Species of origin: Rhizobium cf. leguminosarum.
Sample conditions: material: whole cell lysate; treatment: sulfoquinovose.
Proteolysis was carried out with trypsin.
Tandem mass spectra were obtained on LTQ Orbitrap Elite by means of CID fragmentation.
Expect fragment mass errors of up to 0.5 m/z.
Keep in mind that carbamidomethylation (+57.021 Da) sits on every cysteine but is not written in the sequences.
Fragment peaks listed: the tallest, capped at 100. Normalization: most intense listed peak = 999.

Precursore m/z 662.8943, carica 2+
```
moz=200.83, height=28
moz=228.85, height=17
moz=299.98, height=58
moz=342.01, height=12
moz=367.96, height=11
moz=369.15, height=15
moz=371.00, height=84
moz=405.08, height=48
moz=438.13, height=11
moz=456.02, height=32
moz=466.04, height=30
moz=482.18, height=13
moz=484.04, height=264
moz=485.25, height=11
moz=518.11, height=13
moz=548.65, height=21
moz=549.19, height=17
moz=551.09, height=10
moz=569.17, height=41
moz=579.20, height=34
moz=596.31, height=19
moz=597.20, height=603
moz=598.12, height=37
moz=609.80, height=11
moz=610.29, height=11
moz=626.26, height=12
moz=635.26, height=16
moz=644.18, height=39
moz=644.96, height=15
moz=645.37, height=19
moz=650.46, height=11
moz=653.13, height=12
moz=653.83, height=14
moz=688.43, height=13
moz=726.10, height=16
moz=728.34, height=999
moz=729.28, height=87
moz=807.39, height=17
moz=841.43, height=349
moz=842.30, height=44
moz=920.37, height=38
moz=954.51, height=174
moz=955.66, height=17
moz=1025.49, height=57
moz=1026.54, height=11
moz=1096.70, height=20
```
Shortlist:
  DLAALIPIITER [99%]
Mods: none
Formula: C60H105N15O18
Error: -1.6 ppm
Matched intensity: 90%
Measured neutral mass: 1323.774 Da
Peak assignments: 405.08 is y3, 728.34 is y6, 841.43 is y7, 954.51 is y8, 1025.49 is y9, 1096.70 is y10, 548.65 is y10++, 299.98 is b3, 371.00 is b4, 484.04 is b5, 597.20 is b6, 920.37 is b9, 466.04 is b5-H2O, 579.20 is b6-H2O, 200.83 is a2, 456.02 is a5, 569.17 is a6, 598.12 is b6 isotope, 729.28 is y6 isotope, 842.30 is y7 isotope, 955.66 is y8 isotope, 1026.54 is y9 isotope